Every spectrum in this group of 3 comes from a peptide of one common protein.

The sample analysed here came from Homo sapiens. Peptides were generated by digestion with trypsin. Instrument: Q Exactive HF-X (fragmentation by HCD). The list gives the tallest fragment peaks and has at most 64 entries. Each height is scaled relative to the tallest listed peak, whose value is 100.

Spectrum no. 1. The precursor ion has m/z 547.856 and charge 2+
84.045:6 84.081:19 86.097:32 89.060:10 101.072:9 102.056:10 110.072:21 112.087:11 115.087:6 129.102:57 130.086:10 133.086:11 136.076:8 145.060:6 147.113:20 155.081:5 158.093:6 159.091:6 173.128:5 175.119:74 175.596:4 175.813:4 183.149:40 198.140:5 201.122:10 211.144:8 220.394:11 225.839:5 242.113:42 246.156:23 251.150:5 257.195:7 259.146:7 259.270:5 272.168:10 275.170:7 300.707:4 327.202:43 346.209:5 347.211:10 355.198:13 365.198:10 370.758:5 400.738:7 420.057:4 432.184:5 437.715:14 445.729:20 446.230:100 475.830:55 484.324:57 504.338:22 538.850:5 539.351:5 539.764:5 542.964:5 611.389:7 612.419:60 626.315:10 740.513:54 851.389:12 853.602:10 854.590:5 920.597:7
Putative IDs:
  SGPIKKPVLR	confident, 99%
Matched peaks: [(84.081, "imm(K-NH3)"), (86.097, "imm(L/I)"), (112.087, "imm(R-NH3)"), (145.060, "b2"), (155.081, "internal-GP"), (158.093, "y1-NH3"), (175.119, "y1"), (183.149, "internal-PI-CO"), (211.144, "internal-PI"), (242.113, "b3"), (257.195, "internal-KK"), (327.202, "a4"), (346.209, "b7-NH3²⁺"), (355.198, "b4"), (370.758, "y6²⁺"), (475.830, "y8²⁺"), (484.324, "y4"), (504.338, "y9²⁺"), (538.850, "p-H2O²⁺"), (539.351, "p-H2O²⁺ isotope"), (611.389, "b6"), (612.419, "y5"), (740.513, "y6"), (853.602, "y7"), (920.597, "b9")]

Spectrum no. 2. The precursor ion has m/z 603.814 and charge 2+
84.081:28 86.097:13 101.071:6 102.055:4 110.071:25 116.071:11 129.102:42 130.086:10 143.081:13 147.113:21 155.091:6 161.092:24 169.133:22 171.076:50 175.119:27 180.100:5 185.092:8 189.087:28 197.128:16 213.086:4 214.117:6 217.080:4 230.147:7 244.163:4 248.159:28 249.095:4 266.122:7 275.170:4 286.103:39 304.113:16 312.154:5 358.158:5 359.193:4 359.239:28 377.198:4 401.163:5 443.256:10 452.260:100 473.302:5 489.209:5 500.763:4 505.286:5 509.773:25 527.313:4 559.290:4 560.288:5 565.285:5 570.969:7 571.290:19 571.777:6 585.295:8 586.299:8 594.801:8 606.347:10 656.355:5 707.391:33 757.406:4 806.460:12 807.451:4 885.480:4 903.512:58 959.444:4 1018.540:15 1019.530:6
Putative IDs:
  STDPVTTKETK	confident, 99%
Matched peaks: [(84.081, "imm(K-NH3)"), (102.055, "imm(E)"), (129.102, "y1-H2O"), (130.086, "y1-NH3"), (147.113, "y1"), (161.092, "a2"), (169.133, "internal-PV-CO"), (171.076, "b2-H2O"), (185.092, "internal-DP-CO"), (189.087, "b2"), (197.128, "internal-PV"), (213.086, "internal-DP"), (217.080, "internal-TD"), (230.147, "y2-H2O"), (248.159, "y2"), (286.103, "b3-H2O"), (304.113, "b3"), (312.154, "internal-DPV"), (359.193, "y3-H2O"), (377.198, "y3"), (401.163, "b4"), (443.256, "y8-H2O²⁺"), (452.260, "y8²⁺"), (500.763, "y9-H2O²⁺"), (509.773, "y9²⁺"), (527.313, "internal-PVTTK"), (594.801, "p-H2O²⁺"), (606.347, "y5"), (656.355, "internal-PVTTKE"), (707.391, "y6"), (806.460, "y7"), (903.512, "y8"), (1018.540, "y9")]

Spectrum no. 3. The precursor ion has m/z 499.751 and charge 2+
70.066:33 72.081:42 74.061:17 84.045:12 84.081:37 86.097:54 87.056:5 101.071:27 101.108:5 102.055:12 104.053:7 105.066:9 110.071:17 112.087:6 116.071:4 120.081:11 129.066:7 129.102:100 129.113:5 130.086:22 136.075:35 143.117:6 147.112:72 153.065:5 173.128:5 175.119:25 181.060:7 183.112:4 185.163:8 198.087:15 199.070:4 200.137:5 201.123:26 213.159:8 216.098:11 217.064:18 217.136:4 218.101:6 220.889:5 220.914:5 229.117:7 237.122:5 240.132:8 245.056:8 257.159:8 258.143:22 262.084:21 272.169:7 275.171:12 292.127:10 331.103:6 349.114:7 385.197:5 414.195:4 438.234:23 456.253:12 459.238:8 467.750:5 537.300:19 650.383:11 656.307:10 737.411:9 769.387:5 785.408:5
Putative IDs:
  M[+15.9949]NSIVYQK	confident, 99%
Matched peaks: [(72.081, "imm(V)"), (84.045, "imm(Q-NH3)"), (84.081, "imm(K-NH3)"), (86.097, "imm(L/I)"), (87.056, "imm(N)"), (101.071, "imm(Q)"), (101.108, "imm(K)"), (104.053, "imm(M)"), (129.102, "y1-H2O"), (130.086, "y1-NH3"), (136.075, "imm(Y)"), (147.112, "y1"), (198.087, "b2-CH4SO"), (245.056, "b2-NH3"), (257.159, "y2-H2O"), (258.143, "y2-NH3"), (262.084, "b2"), (275.171, "y2"), (331.103, "b3-H2O"), (349.114, "b3"), (438.234, "y3"), (467.750, "p-CH4SO²⁺"), (537.300, "y4"), (650.383, "y5"), (737.411, "y6")]

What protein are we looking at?
Protein PRRC2C (PRRC2C, Q9Y520).